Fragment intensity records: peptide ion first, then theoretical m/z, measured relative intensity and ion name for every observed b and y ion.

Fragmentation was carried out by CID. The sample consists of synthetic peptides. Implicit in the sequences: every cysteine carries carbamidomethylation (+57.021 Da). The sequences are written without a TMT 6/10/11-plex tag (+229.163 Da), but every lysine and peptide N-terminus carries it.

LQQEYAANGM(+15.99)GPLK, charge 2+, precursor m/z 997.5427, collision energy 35
343.254 21 b1
376.276 79 y1
471.313 39 b2
586.413 39 y3
599.371 36 b3
643.434 89 y4
728.414 96 b4
790.469 11 y5
826.419 7 y13++
847.491 54 y6
891.477 86 b5
961.534 50 y7
962.514 100 b6
1032.571 54 y8
1033.552 96 b7
1103.608 50 y9
1147.594 75 b8
1204.616 32 b9
1266.671 46 y10
1351.651 39 b10
1395.714 18 y11
1408.673 21 b11
1523.773 25 y12
1618.810 64 b13
1651.831 25 y13

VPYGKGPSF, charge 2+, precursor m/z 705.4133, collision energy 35
329.239 28 b1
492.771 1 y7++
502.321 5 b5++
530.831 3 b6++
541.298 22 y8++
589.355 2 b3
622.874 5 b8++
646.376 1 b4
764.450 2 y5
821.472 8 y6
984.535 2 y7
1081.588 100 y8

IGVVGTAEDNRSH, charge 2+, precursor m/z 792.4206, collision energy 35
343.254 14 b1
400.276 16 b2
499.344 27 b3
513.253 78 y4
598.413 27 b4
628.280 11 y5
655.434 11 b5
671.370 35 b11++
714.886 49 b12++
756.482 11 b6
757.322 11 y6
827.519 5 b7
828.359 11 y7
929.407 5 y8
956.561 14 b8
986.429 22 y9
1071.588 100 b9
1085.497 19 y10
1184.565 5 y11
1185.631 5 b10
1241.587 22 y12
1428.764 35 b12

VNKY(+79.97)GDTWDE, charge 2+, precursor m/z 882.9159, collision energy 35
329.239 5 b1
443.282 3 b2
550.214 2 y4
550.799 1 b5++
608.312 71 b6++
658.836 6 b7++
665.241 4 y5
718.800 2 y9++
722.263 1 y6
751.876 10 b8++
800.539 17 b3
809.389 100 b9++
965.292 1 y7
1043.569 1 b4
1100.591 3 b5
1215.618 4 b6
1322.550 3 y8
1436.593 5 y9

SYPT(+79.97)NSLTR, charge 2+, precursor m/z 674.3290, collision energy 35
276.167 6 y2
317.202 18 b1
389.251 10 y3
434.700 2 y7++
476.283 20 y4
480.266 66 b2
516.232 2 y8++
577.318 4 b3
590.326 100 y5
758.332 6 b4
771.340 19 y6
868.392 28 y7
872.375 6 b5
959.407 3 b6
1031.456 7 y8
1072.491 2 b7
1173.539 3 b8